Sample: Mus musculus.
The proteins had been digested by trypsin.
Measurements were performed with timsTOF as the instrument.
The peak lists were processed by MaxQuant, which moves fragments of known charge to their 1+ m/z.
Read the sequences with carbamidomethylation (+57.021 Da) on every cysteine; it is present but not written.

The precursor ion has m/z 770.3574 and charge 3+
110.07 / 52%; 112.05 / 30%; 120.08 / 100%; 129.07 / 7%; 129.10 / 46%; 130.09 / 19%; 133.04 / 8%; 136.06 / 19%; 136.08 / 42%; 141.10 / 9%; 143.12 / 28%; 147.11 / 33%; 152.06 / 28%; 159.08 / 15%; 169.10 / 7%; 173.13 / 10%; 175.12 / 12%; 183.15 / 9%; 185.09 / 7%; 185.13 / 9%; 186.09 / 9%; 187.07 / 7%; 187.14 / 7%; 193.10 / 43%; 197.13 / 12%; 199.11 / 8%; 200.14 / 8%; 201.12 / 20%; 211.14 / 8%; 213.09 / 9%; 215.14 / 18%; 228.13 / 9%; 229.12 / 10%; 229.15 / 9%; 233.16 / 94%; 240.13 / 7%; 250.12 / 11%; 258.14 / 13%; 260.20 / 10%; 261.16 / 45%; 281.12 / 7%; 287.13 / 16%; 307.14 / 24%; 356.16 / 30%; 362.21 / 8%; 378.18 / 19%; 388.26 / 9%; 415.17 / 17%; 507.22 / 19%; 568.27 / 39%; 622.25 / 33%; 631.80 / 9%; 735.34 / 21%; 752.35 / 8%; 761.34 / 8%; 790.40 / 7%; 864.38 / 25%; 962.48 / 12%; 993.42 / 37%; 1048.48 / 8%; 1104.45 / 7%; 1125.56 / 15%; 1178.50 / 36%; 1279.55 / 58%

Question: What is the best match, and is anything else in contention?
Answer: EEGDLLLFLTGQEEIDEACK, 90%

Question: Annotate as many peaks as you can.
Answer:
| m/z | ion |
|---|---|
| 147.11 | y1+ |
| 307.14 | y2+ |
| 378.18 | y3+ |
| 507.22 | y4+ |
| 622.25 | y5+ |
| 735.34 | y6+ |
| 864.38 | y7+ |
| 993.42 | y8+ |
| 1178.50 | y10+ |
| 1279.55 | y11+ |
| 129.10 | y1-H2O+ |
| 130.09 | y1-NH3+ |
| 1104.45 | y9-NH3+ |
| 761.34 | y13-H2O++ |
| 287.13 | int. TGQ |
| 362.21 | int. FLT |
| 120.08 | immonium F |
| 133.04 | immonium C(cam) |

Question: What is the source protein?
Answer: ATP-dependent RNA helicase DHX15 (Dhx15, O35286), residues 348 to 367.

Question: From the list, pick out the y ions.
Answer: y1, y2, y3, y4, y5, y6, y7, y8, y10 and y11.

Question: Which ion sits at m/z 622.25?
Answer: Assignment for m/z 622.25: y5+, i.e. the last 5 residues (DEACK), charge 1+.

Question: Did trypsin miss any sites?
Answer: No, none.